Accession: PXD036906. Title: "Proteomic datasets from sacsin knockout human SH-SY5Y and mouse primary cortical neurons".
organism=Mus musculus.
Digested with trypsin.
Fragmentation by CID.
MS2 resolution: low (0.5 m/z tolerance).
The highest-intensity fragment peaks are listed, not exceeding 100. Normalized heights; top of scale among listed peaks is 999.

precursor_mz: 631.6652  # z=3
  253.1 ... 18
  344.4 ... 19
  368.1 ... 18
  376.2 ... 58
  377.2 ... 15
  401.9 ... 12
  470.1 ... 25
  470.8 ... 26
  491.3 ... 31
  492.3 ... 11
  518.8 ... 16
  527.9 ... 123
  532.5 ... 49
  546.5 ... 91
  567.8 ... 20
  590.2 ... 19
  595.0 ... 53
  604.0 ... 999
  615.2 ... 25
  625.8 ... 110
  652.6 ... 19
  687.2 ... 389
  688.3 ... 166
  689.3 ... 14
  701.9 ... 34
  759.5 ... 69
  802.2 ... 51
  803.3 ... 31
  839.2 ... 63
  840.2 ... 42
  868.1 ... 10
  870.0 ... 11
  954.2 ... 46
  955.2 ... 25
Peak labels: b8++ (604.0); y4 (687.2); y4 isotope (688.3); y7++ (527.9); precursor-H2O+++ (625.8); b7++ (546.5); b11++ (759.5); b5 (839.2); y1 (376.2); y5 (802.2); b6 (954.2); b5 isotope (840.2); b10++ (701.9); y5 isotope (803.3); y2 (491.3); b6 isotope (955.2); y6++ (470.1); y2 isotope (492.3)
Peptide candidates:
1. [+229.1629]-FVTFDDHDPVDK[+229.1629] | 99%
Elemental formula: C81[13C]8H131N17[15N]2O26
Calculated mass: 1891.9722 Da
Share of listed intensity explained: 87%
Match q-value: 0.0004
Species: Mus musculus